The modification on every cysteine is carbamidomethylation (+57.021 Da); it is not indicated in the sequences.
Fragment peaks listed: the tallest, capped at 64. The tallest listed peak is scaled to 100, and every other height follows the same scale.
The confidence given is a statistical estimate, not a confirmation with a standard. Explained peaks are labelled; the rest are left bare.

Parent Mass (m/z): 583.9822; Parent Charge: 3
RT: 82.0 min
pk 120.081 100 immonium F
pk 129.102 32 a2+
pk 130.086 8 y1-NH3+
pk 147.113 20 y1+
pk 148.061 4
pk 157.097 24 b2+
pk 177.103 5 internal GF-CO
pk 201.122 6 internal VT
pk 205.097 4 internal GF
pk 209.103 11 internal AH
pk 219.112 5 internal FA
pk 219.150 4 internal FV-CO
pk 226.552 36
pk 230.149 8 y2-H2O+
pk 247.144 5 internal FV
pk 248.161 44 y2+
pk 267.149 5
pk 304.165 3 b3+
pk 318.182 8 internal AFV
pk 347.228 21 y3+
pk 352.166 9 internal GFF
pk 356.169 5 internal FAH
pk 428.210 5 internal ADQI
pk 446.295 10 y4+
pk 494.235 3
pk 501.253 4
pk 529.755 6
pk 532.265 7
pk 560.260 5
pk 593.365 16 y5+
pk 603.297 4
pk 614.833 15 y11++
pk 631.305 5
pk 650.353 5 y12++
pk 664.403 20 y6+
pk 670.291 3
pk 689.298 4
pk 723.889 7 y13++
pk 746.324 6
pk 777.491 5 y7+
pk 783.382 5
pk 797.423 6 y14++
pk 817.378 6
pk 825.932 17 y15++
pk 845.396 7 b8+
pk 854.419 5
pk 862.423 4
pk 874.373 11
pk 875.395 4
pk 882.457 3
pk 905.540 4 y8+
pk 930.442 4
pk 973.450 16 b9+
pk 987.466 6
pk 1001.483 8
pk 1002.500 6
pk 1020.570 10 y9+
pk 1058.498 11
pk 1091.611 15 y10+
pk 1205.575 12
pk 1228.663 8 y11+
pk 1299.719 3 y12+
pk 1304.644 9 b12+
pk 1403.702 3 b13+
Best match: VGFFAHADQIAFVVTK [99%]
Elemental formula: C84H124N20O21
Theoretical neutral mass: 1748.9250 Da
Error: -0.1 ppm
Backbone bonds with an ion: 15 of 15
Protein match: M42 family peptidase (CBS1_04255, A0ABX5QRF8)

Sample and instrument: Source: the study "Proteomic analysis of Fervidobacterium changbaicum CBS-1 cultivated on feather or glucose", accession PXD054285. The specimen is from Fervidobacterium changbaicum. Bead-beating protein extraction, short SDS-PAGE migration, single band excision, cysteine alkylation, trypsin digestion; Exploris 480 data-dependent acquisition, label-free spectral counting. Recorded for this sample: strain: CBS-1; genome: CP026721. The enzyme used for digestion was trypsin. The mass spectrometer was Orbitrap Exploris 480.